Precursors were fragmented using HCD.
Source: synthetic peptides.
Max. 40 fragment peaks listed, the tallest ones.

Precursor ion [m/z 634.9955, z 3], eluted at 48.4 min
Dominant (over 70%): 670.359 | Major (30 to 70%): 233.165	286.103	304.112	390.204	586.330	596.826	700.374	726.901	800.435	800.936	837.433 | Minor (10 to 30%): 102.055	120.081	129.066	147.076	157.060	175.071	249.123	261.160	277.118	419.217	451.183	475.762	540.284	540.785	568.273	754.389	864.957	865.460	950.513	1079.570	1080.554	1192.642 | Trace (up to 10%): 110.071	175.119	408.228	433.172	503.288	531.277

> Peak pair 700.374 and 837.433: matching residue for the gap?
A gap of 137.059 fits histidine (H), residue mass 137.059.

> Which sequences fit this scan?
SSEFIFLELHNPVSQR 99%

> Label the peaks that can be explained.
175.119	y1 +R
586.330	y5
700.374	y6 +N
837.433	y7 +H
419.217	y7²⁺
950.513	y8 +L
475.762	y8²⁺
540.284	y9²⁺ +E
1192.642	y10 +L
596.826	y10²⁺
670.359	y11²⁺ +F
726.901	y12²⁺ +I
800.435	y13²⁺ +F
864.957	y14²⁺ +E
175.071	b2 +SS
304.112	b3 +E
451.183	b4 +F
531.277	y9-H2O²⁺
157.060	b2-H2O
286.103	b3-H2O
433.172	b4-H2O
147.076	a2
233.165	internal FI-CO
249.123	internal EF-CO
261.160	internal FI
277.118	internal EF
390.204	internal EFI
408.228	internal FIF
503.288	internal IFLE
102.055	Imm-E
110.071	Imm-H
120.081	Imm-F
540.785	y9²⁺ M+1
800.936	y13²⁺ M+1
865.460	y14²⁺ M+1

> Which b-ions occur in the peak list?
b2, b3 and b4.

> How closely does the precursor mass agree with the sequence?
From the calculated m/z, 634.9951, an error of +0.6 ppm follows.

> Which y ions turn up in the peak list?
y1, y5, y6, y7, y8, y9, y10, y11, y12, y13 and y14.

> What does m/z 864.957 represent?
m/z 864.957 is due to y14²⁺, that is, the last 14 residues (EFIFLELHNPVSQR), charge 2+.